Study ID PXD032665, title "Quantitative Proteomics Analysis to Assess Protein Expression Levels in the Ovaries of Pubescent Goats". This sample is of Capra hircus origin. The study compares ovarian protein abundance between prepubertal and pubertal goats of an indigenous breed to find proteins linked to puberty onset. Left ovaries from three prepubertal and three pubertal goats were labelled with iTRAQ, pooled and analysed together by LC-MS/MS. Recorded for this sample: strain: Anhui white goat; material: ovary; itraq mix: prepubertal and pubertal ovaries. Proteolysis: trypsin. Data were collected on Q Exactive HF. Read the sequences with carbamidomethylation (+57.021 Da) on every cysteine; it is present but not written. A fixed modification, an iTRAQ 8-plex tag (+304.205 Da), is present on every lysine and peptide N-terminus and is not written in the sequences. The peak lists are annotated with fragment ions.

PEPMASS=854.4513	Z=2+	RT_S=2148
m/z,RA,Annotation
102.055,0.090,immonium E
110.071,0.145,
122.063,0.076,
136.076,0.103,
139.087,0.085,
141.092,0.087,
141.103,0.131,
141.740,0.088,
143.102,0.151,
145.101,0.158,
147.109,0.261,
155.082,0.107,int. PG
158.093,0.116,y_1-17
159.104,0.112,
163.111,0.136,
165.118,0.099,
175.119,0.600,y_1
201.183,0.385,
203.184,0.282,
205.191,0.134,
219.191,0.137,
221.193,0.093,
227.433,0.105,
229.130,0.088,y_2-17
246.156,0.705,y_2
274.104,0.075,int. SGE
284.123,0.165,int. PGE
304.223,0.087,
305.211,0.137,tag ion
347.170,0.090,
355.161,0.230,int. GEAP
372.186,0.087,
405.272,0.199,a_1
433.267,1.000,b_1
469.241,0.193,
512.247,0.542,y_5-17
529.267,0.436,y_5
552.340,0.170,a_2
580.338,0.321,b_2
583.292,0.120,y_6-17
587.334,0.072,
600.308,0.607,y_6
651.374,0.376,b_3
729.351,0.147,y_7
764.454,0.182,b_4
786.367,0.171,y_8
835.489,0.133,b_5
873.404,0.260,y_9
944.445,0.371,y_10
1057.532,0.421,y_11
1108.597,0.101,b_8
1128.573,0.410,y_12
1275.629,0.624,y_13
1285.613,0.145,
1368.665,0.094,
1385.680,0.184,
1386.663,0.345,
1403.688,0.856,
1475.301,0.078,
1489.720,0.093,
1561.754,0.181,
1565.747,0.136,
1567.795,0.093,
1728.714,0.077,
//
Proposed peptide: QFALASGEAPGEAR
How sure: firm
Alternatives: -
Formula: C67[13C]7H118N21[15N]O24 | Theoretical neutral mass: 1706.8895 Da | Intensity explained: 61% | Bond coverage: 11 of 13 | Precursor neutral mass: 1706.888 Da | Order not shown by the fragments: P10-E12